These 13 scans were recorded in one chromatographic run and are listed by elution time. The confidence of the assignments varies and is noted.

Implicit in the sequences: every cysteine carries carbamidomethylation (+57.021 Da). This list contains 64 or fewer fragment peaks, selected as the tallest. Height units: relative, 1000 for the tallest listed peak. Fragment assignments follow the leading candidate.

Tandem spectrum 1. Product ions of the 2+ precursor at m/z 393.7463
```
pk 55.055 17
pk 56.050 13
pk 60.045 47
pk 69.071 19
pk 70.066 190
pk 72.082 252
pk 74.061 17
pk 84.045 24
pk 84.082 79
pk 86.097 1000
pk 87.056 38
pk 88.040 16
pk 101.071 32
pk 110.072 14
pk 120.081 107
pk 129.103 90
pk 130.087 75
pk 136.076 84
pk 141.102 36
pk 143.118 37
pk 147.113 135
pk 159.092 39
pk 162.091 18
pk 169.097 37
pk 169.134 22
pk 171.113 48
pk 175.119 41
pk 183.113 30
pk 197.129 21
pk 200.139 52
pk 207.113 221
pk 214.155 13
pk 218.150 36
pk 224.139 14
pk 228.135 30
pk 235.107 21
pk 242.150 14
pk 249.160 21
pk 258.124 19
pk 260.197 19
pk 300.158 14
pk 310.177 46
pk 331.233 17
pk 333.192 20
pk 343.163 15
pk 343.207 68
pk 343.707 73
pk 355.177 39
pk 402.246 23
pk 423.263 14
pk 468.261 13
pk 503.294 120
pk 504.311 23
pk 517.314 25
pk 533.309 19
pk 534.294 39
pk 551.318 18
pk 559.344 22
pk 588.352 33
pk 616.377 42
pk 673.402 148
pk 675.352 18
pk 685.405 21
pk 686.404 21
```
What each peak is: {"74.061": "immonium T", "86.097": "immonium L/I", "87.056": "immonium N", "143.118": "a2", "171.113": "b2", "175.119": "y1", "402.246": "y3", "503.294": "y4", "616.377": "y5", "673.402": "y6"}
Candidate peptides:
  LGITNLR | 65%
  LGLQSLR | 10%
The evidence is split between these peptides.

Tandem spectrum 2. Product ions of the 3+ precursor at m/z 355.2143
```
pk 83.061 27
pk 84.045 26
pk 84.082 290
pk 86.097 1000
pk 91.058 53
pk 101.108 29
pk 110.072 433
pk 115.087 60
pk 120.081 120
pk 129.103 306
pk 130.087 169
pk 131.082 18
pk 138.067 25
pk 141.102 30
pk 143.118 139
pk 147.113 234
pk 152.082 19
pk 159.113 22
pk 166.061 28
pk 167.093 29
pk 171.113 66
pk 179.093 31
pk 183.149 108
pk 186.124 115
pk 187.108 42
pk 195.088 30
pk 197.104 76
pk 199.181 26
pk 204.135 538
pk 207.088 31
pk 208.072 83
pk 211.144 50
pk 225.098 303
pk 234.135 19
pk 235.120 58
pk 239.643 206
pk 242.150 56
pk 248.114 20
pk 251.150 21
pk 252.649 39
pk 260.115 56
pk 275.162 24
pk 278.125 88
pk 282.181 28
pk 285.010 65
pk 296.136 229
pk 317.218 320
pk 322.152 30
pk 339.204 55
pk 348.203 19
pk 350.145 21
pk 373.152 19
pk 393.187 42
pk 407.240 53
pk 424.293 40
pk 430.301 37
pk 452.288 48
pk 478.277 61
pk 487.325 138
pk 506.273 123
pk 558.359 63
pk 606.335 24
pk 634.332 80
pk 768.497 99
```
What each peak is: {"84.082": "immonium K-NH3", "86.097": "immonium L/I", "101.108": "immonium K", "110.072": "immonium H", "129.103": "y1-H2O", "130.087": "y1-NH3", "131.082": "a2", "143.118": "internal-GL-CO", "147.113": "y1", "159.113": "y3++", "171.113": "internal-GL", "183.149": "internal-PL-CO", "186.124": "y2-H2O", "187.108": "y2-NH3", "197.104": "internal-SH-CO", "204.135": "y2", "207.088": "internal-SH-H2O", "211.144": "internal-PL", "225.098": "internal-SH", "235.120": "internal-HP", "242.150": "internal-LAG", "278.125": "b3-H2O", "282.181": "internal-PLA", "296.136": "b3", "317.218": "y3", "322.152": "internal-SHP", "339.204": "internal-PLAG", "348.203": "internal-HPL", "393.187": "b4", "430.301": "y4", "452.288": "internal-PLAGL", "478.277": "a5", "487.325": "y5", "506.273": "b5", "558.359": "y6", "606.335": "a7", "634.332": "b7", "768.497": "y8"}
Candidate peptides:
  ASHPLAGLLGK | 99%
Calculated monoisotopic mass: 1062.6186 Da

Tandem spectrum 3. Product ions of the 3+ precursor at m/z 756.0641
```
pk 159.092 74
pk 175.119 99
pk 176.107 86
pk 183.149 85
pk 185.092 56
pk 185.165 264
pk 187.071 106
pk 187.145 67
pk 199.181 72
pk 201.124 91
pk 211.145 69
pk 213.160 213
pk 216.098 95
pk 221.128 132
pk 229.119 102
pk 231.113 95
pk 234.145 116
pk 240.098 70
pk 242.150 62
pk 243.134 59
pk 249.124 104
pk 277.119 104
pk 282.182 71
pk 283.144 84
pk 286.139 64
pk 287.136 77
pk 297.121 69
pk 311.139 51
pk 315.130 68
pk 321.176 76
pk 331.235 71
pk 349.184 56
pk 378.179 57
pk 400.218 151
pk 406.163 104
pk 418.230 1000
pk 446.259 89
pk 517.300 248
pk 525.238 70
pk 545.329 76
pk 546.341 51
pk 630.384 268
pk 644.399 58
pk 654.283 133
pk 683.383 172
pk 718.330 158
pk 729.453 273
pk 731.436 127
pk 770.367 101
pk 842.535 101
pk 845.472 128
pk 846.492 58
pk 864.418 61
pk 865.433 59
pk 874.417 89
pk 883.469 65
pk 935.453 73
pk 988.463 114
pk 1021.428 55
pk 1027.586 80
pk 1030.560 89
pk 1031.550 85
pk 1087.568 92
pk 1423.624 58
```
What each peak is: {"183.149": "internal-PL-CO", "185.092": "internal-PS", "185.165": "internal-LV-CO", "187.071": "internal-GE", "211.145": "internal-PL", "213.160": "internal-LV", "221.128": "a2", "231.113": "b2-H2O", "234.145": "y2", "242.150": "internal-QL", "249.124": "b2", "277.119": "internal-FE", "282.182": "internal-PLA", "297.121": "internal-GEQ-H2O", "315.130": "internal-GEQ", "321.176": "y3", "378.179": "b3-H2O", "400.218": "y4-H2O", "406.163": "internal-FEE", "418.230": "y4", "517.300": "y5", "525.238": "b4", "630.384": "y6", "654.283": "b5", "729.453": "y7", "842.535": "y8", "864.418": "b7", "935.453": "b8", "1423.624": "b13"}
Candidate peptides:
  FTFEEPLASSGEQLVIVPSSK as its M+1 isotope | 99%
Calculated monoisotopic mass: 2264.1576 Da

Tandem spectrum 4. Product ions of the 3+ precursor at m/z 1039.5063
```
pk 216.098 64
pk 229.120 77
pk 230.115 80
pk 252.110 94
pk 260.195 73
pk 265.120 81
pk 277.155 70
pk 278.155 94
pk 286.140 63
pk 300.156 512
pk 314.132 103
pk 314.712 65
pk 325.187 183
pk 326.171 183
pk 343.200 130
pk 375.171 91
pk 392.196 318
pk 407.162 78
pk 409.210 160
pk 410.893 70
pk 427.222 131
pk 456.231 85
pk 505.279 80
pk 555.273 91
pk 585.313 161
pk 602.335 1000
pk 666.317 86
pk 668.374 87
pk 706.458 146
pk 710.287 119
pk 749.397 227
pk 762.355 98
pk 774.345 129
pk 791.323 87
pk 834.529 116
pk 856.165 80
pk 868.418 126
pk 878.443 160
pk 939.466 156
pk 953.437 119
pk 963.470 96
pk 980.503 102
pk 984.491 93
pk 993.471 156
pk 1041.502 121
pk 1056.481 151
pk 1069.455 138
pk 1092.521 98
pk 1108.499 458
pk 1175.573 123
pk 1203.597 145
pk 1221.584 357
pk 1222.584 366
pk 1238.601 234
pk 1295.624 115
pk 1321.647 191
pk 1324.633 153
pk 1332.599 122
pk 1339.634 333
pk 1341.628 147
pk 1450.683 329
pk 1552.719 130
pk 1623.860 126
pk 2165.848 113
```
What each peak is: {"229.120": "internal-ID", "230.115": "internal-TQ", "252.110": "internal-HN", "278.155": "y2", "300.156": "b3", "314.132": "internal-TPD", "325.187": "internal-PIN", "326.171": "internal-PDI", "343.200": "internal-ITQ", "375.171": "y3-NH3", "392.196": "y3", "427.222": "internal-TPDI", "456.231": "internal-PINM", "505.279": "y4", "555.273": "internal-PDITQ", "585.313": "y5-NH3", "602.335": "y5", "666.317": "y11-H2O++", "749.397": "y6", "878.443": "y7", "963.470": "b9", "993.471": "y8", "1108.499": "y9", "1221.584": "y10", "1222.584": "y10 isotope", "1238.601": "b11", "1321.647": "b12-H2O", "1332.599": "y11-NH3", "1339.634": "b12", "1450.683": "y12"}
Candidate peptides:
  AIDAPMIHNQFTPDITQLDDEFPINMK as its M+2 isotope | 99%
Calculated monoisotopic mass: 3113.4838 Da

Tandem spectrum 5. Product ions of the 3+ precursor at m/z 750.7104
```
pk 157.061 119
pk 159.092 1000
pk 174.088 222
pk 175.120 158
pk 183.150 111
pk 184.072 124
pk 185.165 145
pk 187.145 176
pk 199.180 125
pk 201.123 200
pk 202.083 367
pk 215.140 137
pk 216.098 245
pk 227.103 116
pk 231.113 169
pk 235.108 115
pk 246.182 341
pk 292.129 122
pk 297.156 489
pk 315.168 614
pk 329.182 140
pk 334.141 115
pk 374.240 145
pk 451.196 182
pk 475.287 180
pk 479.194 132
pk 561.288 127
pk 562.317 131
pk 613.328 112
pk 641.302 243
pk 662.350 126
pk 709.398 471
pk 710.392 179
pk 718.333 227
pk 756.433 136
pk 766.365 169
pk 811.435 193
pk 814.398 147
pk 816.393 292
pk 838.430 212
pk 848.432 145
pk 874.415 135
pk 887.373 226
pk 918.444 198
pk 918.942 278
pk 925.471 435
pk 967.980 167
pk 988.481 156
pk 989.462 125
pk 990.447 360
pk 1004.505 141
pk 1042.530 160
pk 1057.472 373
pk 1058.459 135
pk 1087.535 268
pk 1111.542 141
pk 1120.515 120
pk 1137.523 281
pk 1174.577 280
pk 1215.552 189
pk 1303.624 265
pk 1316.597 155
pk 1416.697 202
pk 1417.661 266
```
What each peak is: {"174.088": "a2", "184.072": "b2-H2O", "202.083": "b2", "246.182": "y2", "292.129": "internal-GFS", "297.156": "b3-H2O", "315.168": "b3", "329.182": "y6-NH3++", "561.288": "y5", "811.435": "y7", "816.393": "y14++", "918.444": "y16++", "918.942": "y16++ isotope", "967.980": "y17++", "1087.535": "y9", "1174.577": "y10", "1303.624": "y11", "1416.697": "y12"}
Candidate peptides:
  NSIVGFSQLESFEHLAEDVK as its M+1 isotope | 99%
Calculated monoisotopic mass: 2248.1012 Da

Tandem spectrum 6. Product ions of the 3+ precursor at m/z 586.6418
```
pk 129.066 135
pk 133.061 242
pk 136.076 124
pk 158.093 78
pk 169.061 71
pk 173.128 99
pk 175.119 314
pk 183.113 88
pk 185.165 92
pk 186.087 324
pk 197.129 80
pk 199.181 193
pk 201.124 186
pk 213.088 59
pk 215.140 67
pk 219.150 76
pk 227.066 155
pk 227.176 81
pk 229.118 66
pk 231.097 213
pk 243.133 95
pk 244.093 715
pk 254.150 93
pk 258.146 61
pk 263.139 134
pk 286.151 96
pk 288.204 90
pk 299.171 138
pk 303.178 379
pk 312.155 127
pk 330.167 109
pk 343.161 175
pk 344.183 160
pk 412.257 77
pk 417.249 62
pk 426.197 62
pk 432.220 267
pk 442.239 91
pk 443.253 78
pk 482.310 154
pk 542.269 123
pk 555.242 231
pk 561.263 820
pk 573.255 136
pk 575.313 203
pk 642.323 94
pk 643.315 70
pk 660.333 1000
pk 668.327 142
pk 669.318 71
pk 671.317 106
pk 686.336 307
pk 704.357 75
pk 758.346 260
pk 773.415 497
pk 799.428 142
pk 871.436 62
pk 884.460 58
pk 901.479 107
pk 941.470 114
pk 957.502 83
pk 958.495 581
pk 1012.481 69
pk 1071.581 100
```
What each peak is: {"158.093": "y1-NH3", "173.128": "internal-VT-CO", "175.119": "y1", "183.113": "internal-VT-H2O", "186.087": "internal-GQ", "199.181": "internal-LI-CO", "201.124": "internal-VT", "213.088": "internal-TE-H2O", "215.140": "internal-EL-CO", "227.066": "b2-NH3", "227.176": "internal-LI", "229.118": "internal-VE", "231.097": "internal-TE", "243.133": "internal-EL", "244.093": "b2", "286.151": "y2-NH3", "299.171": "internal-IGQ", "303.178": "y2", "312.155": "internal-VTE-H2O", "330.167": "internal-VTE", "343.161": "b3", "344.183": "internal-TEL", "412.257": "internal-LIGQ", "426.197": "b4-H2O", "432.220": "y3", "442.239": "y7-H2O++", "443.253": "internal-VTEL", "555.242": "b5-H2O", "561.263": "y4", "573.255": "b5", "642.323": "y5-H2O", "660.333": "y5", "668.327": "b6-H2O", "686.336": "b6", "773.415": "y6", "799.428": "b7", "901.479": "y7", "941.470": "y8-NH3", "958.495": "y8", "1071.581": "y9"}
Candidate peptides:
  DQVTELIGQLVEEQR as its M+1 isotope | 99%
Calculated monoisotopic mass: 1755.9003 Da

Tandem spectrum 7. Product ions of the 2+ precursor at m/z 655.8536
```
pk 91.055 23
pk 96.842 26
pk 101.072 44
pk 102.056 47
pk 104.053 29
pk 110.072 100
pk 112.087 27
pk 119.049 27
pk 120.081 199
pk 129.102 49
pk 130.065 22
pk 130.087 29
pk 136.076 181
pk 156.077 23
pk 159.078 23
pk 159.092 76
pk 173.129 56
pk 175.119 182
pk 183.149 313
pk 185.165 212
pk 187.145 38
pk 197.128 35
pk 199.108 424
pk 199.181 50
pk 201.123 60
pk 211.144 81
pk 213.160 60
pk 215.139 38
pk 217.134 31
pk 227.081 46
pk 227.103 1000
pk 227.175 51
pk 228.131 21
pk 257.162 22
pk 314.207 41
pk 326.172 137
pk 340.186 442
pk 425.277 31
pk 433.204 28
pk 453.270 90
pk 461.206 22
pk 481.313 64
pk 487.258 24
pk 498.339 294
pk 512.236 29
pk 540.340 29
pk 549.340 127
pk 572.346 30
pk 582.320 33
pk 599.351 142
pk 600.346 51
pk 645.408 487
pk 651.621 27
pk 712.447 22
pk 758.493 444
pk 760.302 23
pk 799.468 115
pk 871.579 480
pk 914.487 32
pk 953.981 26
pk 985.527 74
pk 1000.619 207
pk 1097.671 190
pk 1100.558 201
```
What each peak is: {"102.056": "immonium E", "112.087": "immonium R-NH3", "175.119": "y1", "183.149": "a2", "211.144": "b2", "257.162": "y2-NH3", "326.172": "b3", "512.236": "b5", "582.320": "y5-NH3", "599.351": "y5", "799.468": "y7", "914.487": "y8", "985.527": "y9", "1100.558": "y10"}
Candidate peptides:
  PIDADSIPEVVR | 99%
Calculated monoisotopic mass: 1309.6878 Da

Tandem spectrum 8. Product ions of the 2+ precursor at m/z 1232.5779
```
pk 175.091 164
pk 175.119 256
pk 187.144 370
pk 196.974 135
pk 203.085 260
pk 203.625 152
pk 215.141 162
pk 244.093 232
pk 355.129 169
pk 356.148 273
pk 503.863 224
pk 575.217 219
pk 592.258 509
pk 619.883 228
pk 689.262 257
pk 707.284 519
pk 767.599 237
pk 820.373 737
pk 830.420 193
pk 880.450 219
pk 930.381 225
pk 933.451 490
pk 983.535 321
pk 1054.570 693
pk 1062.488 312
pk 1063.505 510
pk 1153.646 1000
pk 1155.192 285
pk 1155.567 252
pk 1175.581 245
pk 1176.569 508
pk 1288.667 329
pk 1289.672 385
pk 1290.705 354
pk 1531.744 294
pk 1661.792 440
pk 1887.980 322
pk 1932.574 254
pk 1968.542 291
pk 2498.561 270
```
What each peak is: {"175.091": "a2", "203.085": "b2", "575.217": "b5", "592.258": "y5", "689.262": "b6", "707.284": "y6", "820.373": "y7", "933.451": "y8", "1062.488": "y9", "1175.581": "y10", "1288.667": "y11", "1289.672": "y11 isotope", "1531.744": "y13"}
Candidate peptides:
  MAENENLENEILEILDNDSEK as its M+2 isotope | 95%
Calculated monoisotopic mass: 2461.1166 Da

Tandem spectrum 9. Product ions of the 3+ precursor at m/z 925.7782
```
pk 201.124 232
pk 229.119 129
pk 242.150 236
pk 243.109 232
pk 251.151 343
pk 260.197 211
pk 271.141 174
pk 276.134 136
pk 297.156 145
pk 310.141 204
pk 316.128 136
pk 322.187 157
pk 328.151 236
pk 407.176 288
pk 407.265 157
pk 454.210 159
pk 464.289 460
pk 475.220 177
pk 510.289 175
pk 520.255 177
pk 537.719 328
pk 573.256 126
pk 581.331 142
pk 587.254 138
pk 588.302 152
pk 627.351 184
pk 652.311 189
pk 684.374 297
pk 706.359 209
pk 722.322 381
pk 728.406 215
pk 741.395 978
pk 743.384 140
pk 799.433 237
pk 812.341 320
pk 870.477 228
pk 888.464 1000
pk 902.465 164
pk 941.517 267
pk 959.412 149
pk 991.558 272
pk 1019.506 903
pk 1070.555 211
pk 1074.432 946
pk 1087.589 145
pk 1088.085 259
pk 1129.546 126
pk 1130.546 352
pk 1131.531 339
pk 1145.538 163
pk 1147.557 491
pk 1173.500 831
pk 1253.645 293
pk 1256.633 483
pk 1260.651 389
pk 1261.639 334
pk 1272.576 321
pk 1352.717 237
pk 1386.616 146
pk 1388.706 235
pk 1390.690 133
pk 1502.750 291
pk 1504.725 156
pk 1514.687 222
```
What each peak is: {"242.150": "internal-LQ", "243.109": "internal-NGA", "251.151": "b2", "260.197": "y2", "271.141": "internal-VNG", "322.187": "b3", "407.176": "internal-QMF", "407.265": "y3", "464.289": "y4", "520.255": "b5-H2O", "537.719": "b9++", "587.254": "b10++", "627.351": "y5", "652.311": "b6", "684.374": "y6", "722.322": "b13++", "741.395": "y7", "812.341": "b7", "888.464": "y8", "959.412": "b8", "1019.506": "y9", "1074.432": "b9", "1130.546": "y10-NH3", "1147.557": "y10", "1173.500": "b10", "1260.651": "y11", "1272.576": "b11", "1386.616": "b12", "1388.706": "y13", "1502.750": "y14", "1514.687": "b14"}
Candidate peptides:
  LHATDNCFDVVNGALQMFGGYGFLK as its M+1 isotope | 99%
Calculated monoisotopic mass: 2773.2992 Da

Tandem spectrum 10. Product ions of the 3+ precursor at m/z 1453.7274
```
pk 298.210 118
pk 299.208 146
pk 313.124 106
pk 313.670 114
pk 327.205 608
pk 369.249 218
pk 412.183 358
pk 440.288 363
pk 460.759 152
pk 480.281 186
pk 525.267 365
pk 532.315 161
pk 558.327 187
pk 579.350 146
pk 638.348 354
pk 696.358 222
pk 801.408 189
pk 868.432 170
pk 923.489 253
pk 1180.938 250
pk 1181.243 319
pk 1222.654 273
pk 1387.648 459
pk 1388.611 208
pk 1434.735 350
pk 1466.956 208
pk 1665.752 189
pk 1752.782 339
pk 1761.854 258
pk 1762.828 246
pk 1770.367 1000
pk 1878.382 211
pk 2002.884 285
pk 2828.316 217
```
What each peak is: {"299.208": "y3-H2O", "327.205": "b4", "369.249": "internal-AALL", "440.288": "b5", "480.281": "y4", "579.350": "y5", "801.408": "b8-H2O", "923.489": "y8", "1222.654": "y10", "1434.735": "y12", "1761.854": "y32-NH3++", "1770.367": "y32++", "1878.382": "y34++"}
Candidate peptides:
  AAALLYSEPPTATVEEAIADFQAAHEINPDWIENTVYLGK as its M+1 isotope | 60%

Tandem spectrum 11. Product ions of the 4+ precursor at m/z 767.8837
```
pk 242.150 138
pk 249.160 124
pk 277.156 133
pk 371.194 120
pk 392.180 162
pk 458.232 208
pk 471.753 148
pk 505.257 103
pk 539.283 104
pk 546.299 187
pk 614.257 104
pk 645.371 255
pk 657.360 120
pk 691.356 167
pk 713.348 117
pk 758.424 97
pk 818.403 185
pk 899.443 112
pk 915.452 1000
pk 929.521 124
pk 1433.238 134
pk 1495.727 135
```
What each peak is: {"242.150": "b2", "249.160": "internal-YI-CO", "277.156": "internal-YI", "371.194": "b3", "392.180": "internal-VEY", "458.232": "y8++", "713.348": "b6", "818.403": "y7", "915.452": "y8"}
Candidate peptides:
  LQEINDLVEYIYLDMGELPSNEELAR as its M+2 isotope | 60%

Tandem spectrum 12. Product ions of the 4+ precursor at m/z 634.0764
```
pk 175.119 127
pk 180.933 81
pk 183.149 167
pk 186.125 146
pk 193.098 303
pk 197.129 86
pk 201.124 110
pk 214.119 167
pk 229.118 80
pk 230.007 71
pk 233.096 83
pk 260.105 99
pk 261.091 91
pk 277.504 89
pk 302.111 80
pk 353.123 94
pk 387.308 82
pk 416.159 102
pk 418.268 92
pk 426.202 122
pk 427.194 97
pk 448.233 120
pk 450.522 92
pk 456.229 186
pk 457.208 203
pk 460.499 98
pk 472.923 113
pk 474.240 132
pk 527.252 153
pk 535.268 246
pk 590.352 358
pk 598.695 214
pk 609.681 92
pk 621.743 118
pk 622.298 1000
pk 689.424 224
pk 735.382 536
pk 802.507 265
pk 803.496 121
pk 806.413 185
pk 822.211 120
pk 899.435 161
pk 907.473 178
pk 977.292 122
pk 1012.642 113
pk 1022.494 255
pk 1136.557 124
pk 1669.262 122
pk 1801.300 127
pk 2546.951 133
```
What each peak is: {"175.119": "y1", "186.125": "internal-VN-CO", "197.129": "internal-PV", "201.124": "internal-LS", "214.119": "internal-VN", "229.118": "internal-ID", "260.105": "b2", "416.159": "internal-NDW", "426.202": "internal-PVND", "448.233": "y3", "456.229": "b4-H2O", "457.208": "b4-NH3", "474.240": "b4", "535.268": "y4", "622.298": "y5", "735.382": "y6", "806.413": "y7", "899.435": "b8", "907.473": "y8", "1022.494": "y9"}
Candidate peptides:
  QMITPVNDWVNVIDTALSSCIR as its M+1 isotope | 85%
Calculated monoisotopic mass: 2531.2512 Da

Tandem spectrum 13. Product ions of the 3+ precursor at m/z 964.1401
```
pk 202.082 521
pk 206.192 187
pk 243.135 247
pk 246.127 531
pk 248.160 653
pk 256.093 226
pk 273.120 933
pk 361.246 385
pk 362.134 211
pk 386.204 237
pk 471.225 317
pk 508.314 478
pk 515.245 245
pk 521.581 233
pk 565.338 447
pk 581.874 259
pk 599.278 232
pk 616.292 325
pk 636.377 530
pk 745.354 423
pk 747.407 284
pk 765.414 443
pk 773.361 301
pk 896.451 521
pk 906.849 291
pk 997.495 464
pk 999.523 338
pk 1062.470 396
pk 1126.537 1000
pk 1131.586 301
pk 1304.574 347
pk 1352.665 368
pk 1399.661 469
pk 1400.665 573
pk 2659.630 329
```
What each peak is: {"202.082": "b2", "243.135": "internal-LE", "248.160": "y2", "256.093": "b3-NH3", "273.120": "b3", "361.246": "y3", "386.204": "b4", "508.314": "y4", "515.245": "b5", "565.338": "y5", "599.278": "b6-NH3", "616.292": "b6", "636.377": "y6", "745.354": "b7-H2O", "747.407": "y7-H2O", "765.414": "y7", "1062.470": "b10"}
Candidate peptides:
  NSALETFANNLEAVCIETM[+15.9949]EAGFLTK as its M+1 isotope | 85%
Calculated monoisotopic mass: 2888.3572 Da

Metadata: The proteins were cleaved with trypsin. The experiment used HCD for fragmentation.